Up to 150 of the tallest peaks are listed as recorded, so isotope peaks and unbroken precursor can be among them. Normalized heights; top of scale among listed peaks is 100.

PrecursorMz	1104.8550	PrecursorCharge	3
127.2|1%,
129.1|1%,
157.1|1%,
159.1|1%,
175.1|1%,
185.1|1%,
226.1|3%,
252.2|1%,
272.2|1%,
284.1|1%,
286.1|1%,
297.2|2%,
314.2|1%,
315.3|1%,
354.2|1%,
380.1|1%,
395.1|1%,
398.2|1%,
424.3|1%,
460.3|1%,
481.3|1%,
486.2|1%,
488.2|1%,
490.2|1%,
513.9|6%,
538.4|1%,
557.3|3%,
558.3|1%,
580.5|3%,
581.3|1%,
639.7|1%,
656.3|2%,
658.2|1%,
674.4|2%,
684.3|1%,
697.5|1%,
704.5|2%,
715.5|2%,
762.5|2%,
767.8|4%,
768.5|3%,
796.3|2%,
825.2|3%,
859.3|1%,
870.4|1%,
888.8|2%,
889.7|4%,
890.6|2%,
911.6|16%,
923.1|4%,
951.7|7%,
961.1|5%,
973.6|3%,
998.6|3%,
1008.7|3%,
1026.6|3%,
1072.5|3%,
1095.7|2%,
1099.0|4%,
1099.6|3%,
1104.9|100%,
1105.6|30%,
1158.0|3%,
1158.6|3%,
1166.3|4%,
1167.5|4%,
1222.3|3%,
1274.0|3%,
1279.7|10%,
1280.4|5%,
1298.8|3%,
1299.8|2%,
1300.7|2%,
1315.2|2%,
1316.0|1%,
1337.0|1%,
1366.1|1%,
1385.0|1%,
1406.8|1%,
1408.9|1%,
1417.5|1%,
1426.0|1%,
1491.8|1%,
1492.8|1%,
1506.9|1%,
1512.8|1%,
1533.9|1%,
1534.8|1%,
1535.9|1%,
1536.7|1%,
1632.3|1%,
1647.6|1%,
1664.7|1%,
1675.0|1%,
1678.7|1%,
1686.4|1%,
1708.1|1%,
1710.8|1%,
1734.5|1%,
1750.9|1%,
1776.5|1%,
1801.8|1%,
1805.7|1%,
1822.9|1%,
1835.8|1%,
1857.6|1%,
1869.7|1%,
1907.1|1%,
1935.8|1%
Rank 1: SSSPTSHWKPLAPDPSDDEHDPVDSISRPR (confidence 0.90)
Modified residues: none
Chemical formula: C141H214N42O51
Explained intensity: 24%
Bond coverage: 12 of 29
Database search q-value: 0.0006
Source protein: Unconventional myosin-XVIIIa (Myo18a, Q9JMH9)
Species: Mus musculus
Measured neutral mass: 3311.543 Da
Residues the ladder does not order: S1-T5, L11-A12, P13-D14, P15-D18, E19-D21, P22-D24, S25-R28, P29-R30
Ion assignments:
immonium W 159.1
y2 272.2
b5 460.3
y9++ 513.9
a7 656.3
b7 684.3
y6-H2O 697.5
y12++ 704.5
y6 715.5
b8 870.4
y16++ 911.6
y24+++ 923.1
y25+++ 951.7
b9 998.6
y9 1026.6
b10 1095.7
precursor-H2O+++ 1099.0
y21++ 1158.0
y22++ 1222.3
b12 1279.7
y23++ 1315.2
b14 1491.8
b14 iso1 1492.8

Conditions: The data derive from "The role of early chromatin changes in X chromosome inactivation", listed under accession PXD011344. The sample was obtained from Mus musculus. The sample: strain: TX1072 female embryonic stem cell line or derived clone; material: embryonic stem cell nuclear extract; extract: anti-FLAG immunoprecipitation, on-bead digest. The digestion used trypsin. Precursors were fragmented using HCD; instrument: Orbitrap Fusion. Expect fragment mass errors of up to 0.5 m/z.